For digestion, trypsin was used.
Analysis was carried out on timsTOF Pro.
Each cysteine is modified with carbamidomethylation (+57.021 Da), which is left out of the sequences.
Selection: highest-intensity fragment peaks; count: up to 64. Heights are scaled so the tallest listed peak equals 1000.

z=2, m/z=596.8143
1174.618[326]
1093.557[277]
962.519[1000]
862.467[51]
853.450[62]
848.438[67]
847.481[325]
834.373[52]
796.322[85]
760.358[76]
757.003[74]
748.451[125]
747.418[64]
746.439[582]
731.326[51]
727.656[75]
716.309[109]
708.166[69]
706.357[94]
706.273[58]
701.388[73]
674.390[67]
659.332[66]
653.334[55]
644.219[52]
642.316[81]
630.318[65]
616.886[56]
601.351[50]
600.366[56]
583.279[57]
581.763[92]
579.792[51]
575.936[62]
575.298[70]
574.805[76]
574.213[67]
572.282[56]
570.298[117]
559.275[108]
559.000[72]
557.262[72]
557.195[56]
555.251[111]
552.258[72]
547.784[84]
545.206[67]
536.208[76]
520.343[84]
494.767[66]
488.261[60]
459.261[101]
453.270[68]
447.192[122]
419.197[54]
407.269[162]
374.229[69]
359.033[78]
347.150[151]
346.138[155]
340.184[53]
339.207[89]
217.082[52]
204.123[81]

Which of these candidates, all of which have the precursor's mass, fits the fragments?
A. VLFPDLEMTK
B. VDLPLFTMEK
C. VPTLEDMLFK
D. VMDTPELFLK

VMDTPELFLK, candidate D. b and y ions matched: 1 for A, 1 for B, 3 for C and 8 for D.

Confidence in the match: very strong, 99%
Fragment assignments: 340.184 (internal-PEL); 346.138 (b3); 407.269 (y3); 447.192 (b4); 520.343 (y4); 746.439 (y6); 847.481 (y7); 962.519 (y8); 1093.557 (y9)